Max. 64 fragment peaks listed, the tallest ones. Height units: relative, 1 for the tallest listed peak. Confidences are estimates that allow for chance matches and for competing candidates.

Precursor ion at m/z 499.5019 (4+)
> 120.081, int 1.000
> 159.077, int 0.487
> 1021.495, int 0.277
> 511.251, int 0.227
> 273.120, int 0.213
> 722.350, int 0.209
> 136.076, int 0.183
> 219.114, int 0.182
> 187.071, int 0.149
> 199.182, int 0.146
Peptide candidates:
1. GEFAASNAIIDALC[Carbamidomethyl]HHLR (prob. 60%)
Precursor neutral mass: 1993.978 Da
Fragment matches: F immonium (120.081) | a2 (159.077) | b2 (187.071) | int. FA (219.114) | int. ASN (273.120) | y8(2+) (511.251) | y5 (722.350) | y8 (1021.495)

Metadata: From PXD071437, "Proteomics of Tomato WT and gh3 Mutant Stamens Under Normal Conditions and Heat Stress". Sample source (organism): Solanum lycopersicum. Proteomes of tomato Micro-Tom wild type and gh3 mutant stamens are compared. Stamens from 10 mm buds were sampled under normal conditions and after 5 days of heat stress. The design tests genotype and heat effects. Sample details: strain: Micro-Tom; material: stamens from 10 mm floral buds. The proteins were cleaved with trypsin. Acquisition instrument: Q Exactive.